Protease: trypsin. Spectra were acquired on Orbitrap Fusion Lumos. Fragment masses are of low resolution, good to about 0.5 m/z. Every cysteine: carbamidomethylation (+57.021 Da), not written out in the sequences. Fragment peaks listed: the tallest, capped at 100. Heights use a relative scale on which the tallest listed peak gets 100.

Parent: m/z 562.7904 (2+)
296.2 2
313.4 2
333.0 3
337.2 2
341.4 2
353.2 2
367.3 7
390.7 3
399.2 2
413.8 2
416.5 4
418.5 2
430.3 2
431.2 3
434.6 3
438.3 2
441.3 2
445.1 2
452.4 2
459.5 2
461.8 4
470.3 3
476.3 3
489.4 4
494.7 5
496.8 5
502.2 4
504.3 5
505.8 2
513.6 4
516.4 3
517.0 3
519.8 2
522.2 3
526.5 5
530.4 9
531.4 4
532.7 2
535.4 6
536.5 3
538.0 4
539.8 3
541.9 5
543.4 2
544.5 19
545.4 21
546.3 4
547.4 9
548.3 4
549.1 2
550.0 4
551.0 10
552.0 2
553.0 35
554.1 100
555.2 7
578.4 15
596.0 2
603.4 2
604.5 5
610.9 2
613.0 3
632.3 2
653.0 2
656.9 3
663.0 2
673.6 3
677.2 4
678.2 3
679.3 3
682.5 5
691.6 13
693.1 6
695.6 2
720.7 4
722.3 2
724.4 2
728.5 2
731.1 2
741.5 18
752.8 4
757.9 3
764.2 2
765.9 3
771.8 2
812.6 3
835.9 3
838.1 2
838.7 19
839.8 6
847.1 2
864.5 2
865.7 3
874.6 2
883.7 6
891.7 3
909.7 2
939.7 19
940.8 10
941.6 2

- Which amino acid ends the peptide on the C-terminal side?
  Residue: lysine (K).

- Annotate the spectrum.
  y5 = 604.5 | y6 = 691.6 | y7 = 838.7 | y8 = 939.7 | b8 = 891.7 | b5-NH3 = 504.3 | b8-NH3 = 874.6 | p-H2O^2 = 554.1 | y7 M+1 = 839.8 | y8 M+1 = 940.8

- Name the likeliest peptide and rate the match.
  {"NATFSWALSK": "95%"}

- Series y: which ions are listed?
  y5, y6, y7 and y8.

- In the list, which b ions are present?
  b8.